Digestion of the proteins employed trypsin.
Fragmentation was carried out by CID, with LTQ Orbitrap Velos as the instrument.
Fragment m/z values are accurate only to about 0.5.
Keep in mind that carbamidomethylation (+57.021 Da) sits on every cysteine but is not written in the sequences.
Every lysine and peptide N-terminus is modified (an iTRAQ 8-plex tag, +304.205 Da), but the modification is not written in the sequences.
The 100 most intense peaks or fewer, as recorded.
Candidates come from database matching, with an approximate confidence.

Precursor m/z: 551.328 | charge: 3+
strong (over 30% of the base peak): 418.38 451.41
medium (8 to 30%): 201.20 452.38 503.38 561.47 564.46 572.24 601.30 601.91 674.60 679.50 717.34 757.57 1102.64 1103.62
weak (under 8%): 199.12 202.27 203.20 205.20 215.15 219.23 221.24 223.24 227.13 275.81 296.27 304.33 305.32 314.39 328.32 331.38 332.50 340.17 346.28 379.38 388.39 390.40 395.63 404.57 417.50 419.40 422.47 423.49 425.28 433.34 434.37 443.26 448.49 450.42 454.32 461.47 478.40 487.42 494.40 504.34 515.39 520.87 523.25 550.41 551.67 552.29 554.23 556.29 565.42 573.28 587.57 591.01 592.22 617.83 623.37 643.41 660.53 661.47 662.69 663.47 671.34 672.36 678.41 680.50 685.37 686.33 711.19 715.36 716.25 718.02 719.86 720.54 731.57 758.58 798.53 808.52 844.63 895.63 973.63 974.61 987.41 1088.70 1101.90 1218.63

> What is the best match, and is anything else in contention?
LLPESEEVK
Chance of being right: 99%
Alternatives: none close

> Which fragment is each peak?
451.41 [y1], 418.38 [b1], 601.30 [b8 2+], 1102.64 [b7], 561.47 [y7 2+], 452.38 [y1 M+1], 679.50 [y3], 1103.62 [b7 M+1], 757.57 [b4], 503.38 [a2], 973.63 [b6], 419.40 [b1 M+1], 487.42 [b6 2+], 275.81 [y2 2+], 448.49 [y5 2+], 434.37 [y1-NH3], 390.40 [a1], 844.63 [b5], 974.61 [b6 M+1], 758.58 [b4 M+1], 617.83 [y8 2+], 680.50 [y3 M+1]

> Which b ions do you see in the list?
b1, b4, b5, b6, b7 and b8.

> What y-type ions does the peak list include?
y1, y2, y3, y5, y7 and y8.